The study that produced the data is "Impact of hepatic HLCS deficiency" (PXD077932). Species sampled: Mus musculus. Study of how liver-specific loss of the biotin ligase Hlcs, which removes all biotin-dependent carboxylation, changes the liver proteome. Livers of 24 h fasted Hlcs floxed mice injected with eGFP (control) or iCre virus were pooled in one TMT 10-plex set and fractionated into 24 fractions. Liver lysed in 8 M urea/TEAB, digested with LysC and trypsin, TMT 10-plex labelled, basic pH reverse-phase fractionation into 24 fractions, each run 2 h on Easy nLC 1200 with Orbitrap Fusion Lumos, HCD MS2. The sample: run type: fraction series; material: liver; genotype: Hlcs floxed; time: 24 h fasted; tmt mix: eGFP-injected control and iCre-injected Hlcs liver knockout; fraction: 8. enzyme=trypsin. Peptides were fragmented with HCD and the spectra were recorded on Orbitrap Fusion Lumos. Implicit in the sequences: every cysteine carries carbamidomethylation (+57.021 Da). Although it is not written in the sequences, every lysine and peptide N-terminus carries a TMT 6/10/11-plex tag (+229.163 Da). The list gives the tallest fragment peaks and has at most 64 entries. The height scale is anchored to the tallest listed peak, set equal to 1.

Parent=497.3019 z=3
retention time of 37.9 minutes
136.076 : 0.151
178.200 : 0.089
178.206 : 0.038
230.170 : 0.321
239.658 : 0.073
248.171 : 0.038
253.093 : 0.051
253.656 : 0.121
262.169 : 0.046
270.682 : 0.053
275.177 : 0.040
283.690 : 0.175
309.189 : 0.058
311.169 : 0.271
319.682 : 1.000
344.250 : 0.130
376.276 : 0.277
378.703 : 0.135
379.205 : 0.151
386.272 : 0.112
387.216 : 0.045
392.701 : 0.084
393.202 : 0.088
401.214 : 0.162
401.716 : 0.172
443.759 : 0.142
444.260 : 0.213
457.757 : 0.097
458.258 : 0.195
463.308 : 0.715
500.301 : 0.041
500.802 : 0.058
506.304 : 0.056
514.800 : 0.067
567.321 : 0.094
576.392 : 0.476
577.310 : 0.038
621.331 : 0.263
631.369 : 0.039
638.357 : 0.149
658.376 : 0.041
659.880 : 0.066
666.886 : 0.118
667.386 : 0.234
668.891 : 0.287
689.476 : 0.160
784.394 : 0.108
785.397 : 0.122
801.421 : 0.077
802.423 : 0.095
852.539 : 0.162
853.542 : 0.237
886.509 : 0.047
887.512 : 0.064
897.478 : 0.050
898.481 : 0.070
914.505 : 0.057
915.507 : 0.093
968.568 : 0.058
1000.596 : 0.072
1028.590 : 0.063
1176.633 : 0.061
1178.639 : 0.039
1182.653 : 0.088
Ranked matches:
1. RHDYLLSK [0.99]
PTMs: only the fixed ones; Molecular formula: C62[13C]8H114N16[15N]2O17; Monoisotopic mass: 1488.8818 Da; Matched intensity: 56%; Cleavages seen: 7 of 7; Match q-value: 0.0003; Source protein: Tryptophan 2,3-dioxygenase (Tdo2, P48776); Position in protein: 272-279; Order taken from the database: none
Peak identities:
- 319.682: b3^2
- 463.308: y2
- 576.392: y3
- 230.170: whole tag
- 376.276: y1
- 311.169: b3-NH3^2
- 621.331: b3-NH3
- 401.214: b4^2
- 852.539: y5
- 689.476: y4
- 136.076: Imm-Y
- 638.357: b3
- 253.656: b2-NH3^2
- 386.272: b1
- 784.394: b4-NH3
- 457.757: b5^2
- 392.701: b4-NH3^2
- 801.421: b4
- 914.505: b5
- 506.304: b2-NH3
- 253.093: int. HD
- 897.478: b5-NH3
- 886.509: a5
- 262.169: b2^2